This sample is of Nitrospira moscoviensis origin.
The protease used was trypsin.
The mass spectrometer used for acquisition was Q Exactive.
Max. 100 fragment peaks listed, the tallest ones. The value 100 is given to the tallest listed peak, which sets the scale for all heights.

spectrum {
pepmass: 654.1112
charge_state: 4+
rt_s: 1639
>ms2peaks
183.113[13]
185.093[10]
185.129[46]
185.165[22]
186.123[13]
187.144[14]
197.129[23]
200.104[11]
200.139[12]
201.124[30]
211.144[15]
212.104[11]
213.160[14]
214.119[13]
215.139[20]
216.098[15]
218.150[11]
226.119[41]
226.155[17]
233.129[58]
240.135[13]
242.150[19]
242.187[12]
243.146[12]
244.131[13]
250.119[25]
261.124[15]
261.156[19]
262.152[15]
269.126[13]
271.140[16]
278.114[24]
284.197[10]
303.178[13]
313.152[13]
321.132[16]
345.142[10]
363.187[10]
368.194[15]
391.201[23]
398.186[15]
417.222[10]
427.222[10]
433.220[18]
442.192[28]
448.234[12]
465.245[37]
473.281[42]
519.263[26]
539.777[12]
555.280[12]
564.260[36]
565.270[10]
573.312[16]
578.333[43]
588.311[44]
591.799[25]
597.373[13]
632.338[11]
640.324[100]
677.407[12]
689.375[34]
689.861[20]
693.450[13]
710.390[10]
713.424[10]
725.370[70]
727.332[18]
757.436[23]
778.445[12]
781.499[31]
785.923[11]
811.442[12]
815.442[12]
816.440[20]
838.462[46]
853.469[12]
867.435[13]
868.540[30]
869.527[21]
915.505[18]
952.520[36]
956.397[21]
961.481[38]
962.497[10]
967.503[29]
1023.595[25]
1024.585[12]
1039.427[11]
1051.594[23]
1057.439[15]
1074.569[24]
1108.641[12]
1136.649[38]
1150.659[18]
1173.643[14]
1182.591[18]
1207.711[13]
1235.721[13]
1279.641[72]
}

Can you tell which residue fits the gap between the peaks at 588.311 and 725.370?
A gap of 137.059 fits histidine (H), residue mass 137.059.

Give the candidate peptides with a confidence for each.
AIVLRIDSPGGGVVPSQEIHDAVQR 0.99

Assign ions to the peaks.
b2 185.13 | int PGG 212.10 | int GGV 214.12 | int PGGG 269.13 | int GGGV 271.14 | b3 284.20 | y2 303.18 | int PSQ 313.15 | int SQE 345.14 | y6(2+) 363.19 | int PGGGV 368.19 | y11(3+) 427.22 | int PSQE 442.19 | y4 473.28 | y9-NH3(2+) 539.78 | int PSQEI 555.28 | y5 588.31 | y10(2+) 591.80 | y11(2+) 640.32 | y12(2+) 689.86 | y6 725.37 | b7 781.50 | b17-NH3(2+) 815.44 | y7 838.46 | b8 868.54 | y8 967.50 | b12 1136.65 | y10 1182.59 | b13 1235.72 | y11 1279.64

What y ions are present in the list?
y2, y4, y5, y6, y7, y8, y10, y11 and y12.

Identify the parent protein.
Putative Peptidase S49, signal peptide peptidase SppA (NITMOv2_0360, A0A0K2G741), residues 79 to 103.